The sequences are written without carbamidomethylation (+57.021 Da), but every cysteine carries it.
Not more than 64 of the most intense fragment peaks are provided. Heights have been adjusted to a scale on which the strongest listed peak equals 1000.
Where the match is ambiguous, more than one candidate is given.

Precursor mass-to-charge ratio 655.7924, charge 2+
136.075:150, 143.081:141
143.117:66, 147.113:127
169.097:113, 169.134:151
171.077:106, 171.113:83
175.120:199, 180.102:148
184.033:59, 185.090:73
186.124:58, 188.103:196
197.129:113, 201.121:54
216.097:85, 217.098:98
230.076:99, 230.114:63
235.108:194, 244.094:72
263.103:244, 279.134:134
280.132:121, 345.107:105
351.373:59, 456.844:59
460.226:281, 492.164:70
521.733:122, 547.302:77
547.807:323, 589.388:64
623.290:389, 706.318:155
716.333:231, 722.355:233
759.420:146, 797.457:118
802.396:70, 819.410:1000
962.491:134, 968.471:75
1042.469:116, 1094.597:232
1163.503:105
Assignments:
| m/z | ion |
|---|---|
| 819.410 | y7 |
| 623.290 | y5 |
| 460.226 | y4 |
| 263.103 | b2 |
| 722.355 | y6 |
| 175.120 | y1 |
| 235.108 | a2 |
| 169.134 | internal-PV-CO |
| 136.075 | Imm-Y |
| 197.129 | internal-PV |
| 1163.503 | y10 |
| 345.107 | internal-DND |
| 230.076 | internal-DN |
| 802.396 | y7-NH3 |
| 492.164 | b4 |
Hits:
  FDNDPVYGNNR [high, 99%]
Molecular formula: C56H79N17O20 | Monoisotopic mass: 1309.5687 Da | Precursor mass error: +1.2 ppm | Share of listed intensity explained: 48% | Bonds covered: 7 of 10 | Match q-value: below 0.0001 | From protein: TonB-dependent receptor (Rmet_4565, Q1LEJ9) | Protein's organism: Cupriavidus metallidurans

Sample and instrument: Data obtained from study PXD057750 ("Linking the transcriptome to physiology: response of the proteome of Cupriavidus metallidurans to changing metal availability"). The origin of the sample is Cupriavidus metallidurans CH34. Cleavage enzyme: trypsin. MS/MS on Orbitrap Exploris 480, fragmentation by HCD.